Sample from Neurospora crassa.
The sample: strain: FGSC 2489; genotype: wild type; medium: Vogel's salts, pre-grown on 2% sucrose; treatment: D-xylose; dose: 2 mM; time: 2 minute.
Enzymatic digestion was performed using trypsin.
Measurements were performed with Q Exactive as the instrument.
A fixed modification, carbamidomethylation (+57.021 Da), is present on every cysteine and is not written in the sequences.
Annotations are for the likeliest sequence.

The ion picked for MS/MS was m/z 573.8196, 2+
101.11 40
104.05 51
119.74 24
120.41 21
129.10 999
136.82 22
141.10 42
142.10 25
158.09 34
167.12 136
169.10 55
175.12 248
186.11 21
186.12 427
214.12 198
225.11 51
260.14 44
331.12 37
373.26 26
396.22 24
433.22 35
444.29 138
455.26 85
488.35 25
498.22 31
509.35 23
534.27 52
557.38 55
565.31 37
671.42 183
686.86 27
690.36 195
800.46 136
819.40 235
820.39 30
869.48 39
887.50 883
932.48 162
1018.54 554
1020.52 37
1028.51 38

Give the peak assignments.
m/z 175.12: y1
m/z 373.26: y3
m/z 444.29: y4
m/z 557.38: y5
m/z 671.42: y6
m/z 800.46: y7
m/z 887.50: y8
m/z 1018.54: y9
m/z 260.14: b2
m/z 158.09: y1-NH3
m/z 869.48: y8-H2O
m/z 101.11: a1
m/z 565.31: precursor-NH3++
m/z 331.12: internal SEN
m/z 104.05: immonium M

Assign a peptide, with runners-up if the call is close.
  KMSENLAVVR: almost certain

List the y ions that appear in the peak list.
y1, y3, y4, y5, y6, y7, y8 and y9.

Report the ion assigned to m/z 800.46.
For m/z 800.46, the assignment is y7: the last 7 residues (ENLAVVR), charge 1+.